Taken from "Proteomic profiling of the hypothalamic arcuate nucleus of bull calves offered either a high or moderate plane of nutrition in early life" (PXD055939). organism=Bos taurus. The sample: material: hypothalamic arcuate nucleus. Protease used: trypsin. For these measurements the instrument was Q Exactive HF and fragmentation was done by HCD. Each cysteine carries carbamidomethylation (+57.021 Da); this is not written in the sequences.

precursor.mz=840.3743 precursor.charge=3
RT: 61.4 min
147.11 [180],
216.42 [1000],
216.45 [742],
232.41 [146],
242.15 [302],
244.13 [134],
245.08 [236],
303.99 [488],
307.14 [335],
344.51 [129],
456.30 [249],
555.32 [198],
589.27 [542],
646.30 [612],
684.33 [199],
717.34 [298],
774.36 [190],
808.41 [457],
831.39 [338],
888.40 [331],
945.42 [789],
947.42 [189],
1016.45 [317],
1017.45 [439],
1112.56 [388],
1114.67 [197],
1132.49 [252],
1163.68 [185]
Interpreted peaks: 147.11 -> y1, 242.15 -> b2, 245.08 -> internal-ED, 307.14 -> y2, 555.32 -> b5, 589.27 -> y6, 646.30 -> y7, 717.34 -> y8, 774.36 -> y9, 831.39 -> y10, 888.40 -> y11, 945.42 -> y12, 1016.45 -> y13, 1017.45 -> b9
Peptide call: LQEALDAEM[+15.9949]LEDEAGGGGAGPGGACK
ID confidence: 99%
Molecular formula: C101H163N29O42S2 | Theoretical neutral mass: 2518.0952 Da | Share of listed intensity explained: 52% | Backbone bonds with an ion: 13 of 25 | From protein: Heterogeneous nuclear ribonucleoprotein U-like protein 2 (HNRNPUL2, E1BNQ9) | Species: Bos taurus | Measured neutral mass: 2518.101 Da | Order not fixed by the main ion series: L1-Q2, E3-L5, D6-M9, L10-E13, P21-A24